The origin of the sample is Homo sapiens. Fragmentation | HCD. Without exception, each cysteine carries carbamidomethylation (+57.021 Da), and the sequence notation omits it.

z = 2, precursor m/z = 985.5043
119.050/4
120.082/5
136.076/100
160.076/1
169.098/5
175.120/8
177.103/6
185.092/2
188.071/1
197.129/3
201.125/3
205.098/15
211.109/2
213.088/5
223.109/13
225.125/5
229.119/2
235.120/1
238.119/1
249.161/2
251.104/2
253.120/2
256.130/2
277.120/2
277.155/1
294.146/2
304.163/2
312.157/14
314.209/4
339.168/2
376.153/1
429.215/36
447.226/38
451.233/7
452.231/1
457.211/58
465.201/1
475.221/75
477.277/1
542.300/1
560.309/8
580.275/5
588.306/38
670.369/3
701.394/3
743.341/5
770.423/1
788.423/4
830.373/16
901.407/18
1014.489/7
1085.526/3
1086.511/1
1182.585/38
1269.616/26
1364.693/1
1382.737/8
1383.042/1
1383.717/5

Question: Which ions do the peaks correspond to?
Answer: 120.082 (imm F), 136.076 (imm Y), 169.098 (PA internal), 175.120 (y1), 185.092 (SP internal), 197.129 (a2), 201.125 (LS internal), 223.109 (SY-28 internal), 225.125 (b2), 238.119 (SPA-18 internal), 249.161 (YL-28 internal), 251.104 (SY internal), 256.130 (SPA internal), 277.120 (EF internal), 277.155 (YL internal), 294.146 (b3-18), 304.163 (y2), 312.157 (b3), 314.209 (LLS internal), 447.226 (a4), 451.233 (y3), 457.211 (b4-18), 475.221 (b4), 560.309 (a5), 580.275 (y4), 588.306 (b5), 701.394 (b6), 743.341 (y5), 788.423 (b7), 830.373 (y6), 901.407 (y7), 1014.489 (y8), 1085.526 (y9), 1182.585 (y10), 1269.616 (y11), 1364.693 (y12-18)

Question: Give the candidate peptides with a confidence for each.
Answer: [-17.0265]-QLSYLLSPALASYEFER
Confidence in the match: very strong

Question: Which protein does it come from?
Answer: Centrosomal protein of 76 kDa (CEP76, Q8TAP6), residues 552 to 568.

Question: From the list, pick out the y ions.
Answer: y1, y2, y3, y4, y5, y6, y7, y8, y9, y10 and y11.

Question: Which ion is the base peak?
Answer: mz=136.076; ion=imm Y; description=the immonium ion of tyrosine

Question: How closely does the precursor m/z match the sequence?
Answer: Since the calculated m/z is 985.4989, the error works out to +5.5 ppm.